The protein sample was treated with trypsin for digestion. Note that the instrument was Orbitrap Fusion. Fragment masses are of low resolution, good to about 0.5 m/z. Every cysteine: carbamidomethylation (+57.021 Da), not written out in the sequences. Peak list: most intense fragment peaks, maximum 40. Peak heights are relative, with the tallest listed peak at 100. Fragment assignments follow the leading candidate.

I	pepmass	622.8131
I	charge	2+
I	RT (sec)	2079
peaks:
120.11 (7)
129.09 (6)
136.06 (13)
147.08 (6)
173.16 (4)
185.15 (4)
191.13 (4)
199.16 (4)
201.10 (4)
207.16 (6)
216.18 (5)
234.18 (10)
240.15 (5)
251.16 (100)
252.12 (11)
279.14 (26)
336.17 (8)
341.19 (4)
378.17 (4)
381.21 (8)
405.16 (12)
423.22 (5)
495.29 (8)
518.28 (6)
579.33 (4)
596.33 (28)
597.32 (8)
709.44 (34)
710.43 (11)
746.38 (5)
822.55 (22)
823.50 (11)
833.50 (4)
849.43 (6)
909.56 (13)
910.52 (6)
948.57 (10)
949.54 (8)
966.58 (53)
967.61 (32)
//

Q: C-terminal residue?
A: Lysine (K)

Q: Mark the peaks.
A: y1 +K (147.08); y2 +S (234.18); y3 +F (381.21); y4 +N (495.29); y5 +T (596.33); y6 +L (709.44); y7 +L (822.55); y8 +S (909.56); y9 +G (966.58); b2 +DY (279.14); b3 +G (336.17); b4 +S (423.22); y1-H2O (129.09); y2-H2O (216.18); y5-NH3 (579.33); y9-H2O (948.57); b4-H2O (405.16); b5-H2O (518.28); a2 (251.16); F immonium (120.11); Y immonium (136.06); y5 isotope (597.32); y6 isotope (710.43); y7 isotope (823.50); y8 isotope (910.52); y9 isotope (967.61)

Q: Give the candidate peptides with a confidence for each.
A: DYGSLLTNFSK
Confidence: 99%

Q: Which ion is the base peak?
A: The ion at m/z 251.16 is a2, corresponding to the first 2 residues (DY), charge 1+, minus CO.

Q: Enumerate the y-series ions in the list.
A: y1, y2, y3, y4, y5, y6, y7, y8 and y9.